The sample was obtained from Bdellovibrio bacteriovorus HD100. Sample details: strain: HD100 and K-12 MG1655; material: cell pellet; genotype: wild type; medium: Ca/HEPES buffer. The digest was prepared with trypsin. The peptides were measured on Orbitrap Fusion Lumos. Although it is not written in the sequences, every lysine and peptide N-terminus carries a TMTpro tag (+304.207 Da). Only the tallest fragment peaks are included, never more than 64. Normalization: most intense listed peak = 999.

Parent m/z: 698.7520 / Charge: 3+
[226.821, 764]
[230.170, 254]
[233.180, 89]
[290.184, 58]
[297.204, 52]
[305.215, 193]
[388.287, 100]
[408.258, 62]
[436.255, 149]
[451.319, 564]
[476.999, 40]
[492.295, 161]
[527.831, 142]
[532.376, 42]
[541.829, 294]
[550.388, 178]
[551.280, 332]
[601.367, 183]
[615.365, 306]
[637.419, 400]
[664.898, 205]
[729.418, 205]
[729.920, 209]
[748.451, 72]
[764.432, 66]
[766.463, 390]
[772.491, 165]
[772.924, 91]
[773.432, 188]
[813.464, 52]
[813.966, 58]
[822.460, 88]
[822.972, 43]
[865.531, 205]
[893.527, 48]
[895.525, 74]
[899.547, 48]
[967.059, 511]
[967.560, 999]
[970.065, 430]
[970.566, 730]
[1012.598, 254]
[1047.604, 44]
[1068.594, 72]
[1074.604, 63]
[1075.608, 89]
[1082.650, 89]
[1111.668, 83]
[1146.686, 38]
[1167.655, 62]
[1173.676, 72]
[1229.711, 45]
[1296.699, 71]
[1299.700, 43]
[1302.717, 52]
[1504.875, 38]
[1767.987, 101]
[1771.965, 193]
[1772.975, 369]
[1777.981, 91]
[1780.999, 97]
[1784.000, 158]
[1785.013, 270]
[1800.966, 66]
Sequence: MDKVFVESVK (99%)
Modified residues: only the fixed ones | Formula: C77[13C]21H163N15[15N]6O25S | Theoretical neutral mass: 2093.2376 Da | Matched intensity: 40% | Bonds covered: 9 of 9 | Measured neutral mass: 2093.234 Da | Residues the ladder does not order: none
Fragment ions:
305.22	intact tag
408.26	a1
436.26	b1
451.32	y1
492.30	b3++
532.38	y2-H2O
541.83	b4++
550.39	y2
551.28	b2
615.37	b5++
637.42	y3
664.90	b6++
729.42	b7++
729.92	b7++ M+1
748.45	y4-H2O
766.46	y4
772.49	y8++
813.46	b9-H2O++
813.97	b9-H2O++ M+1
865.53	y5
1012.60	y6
1082.65	b4
1111.67	y7
1229.71	b5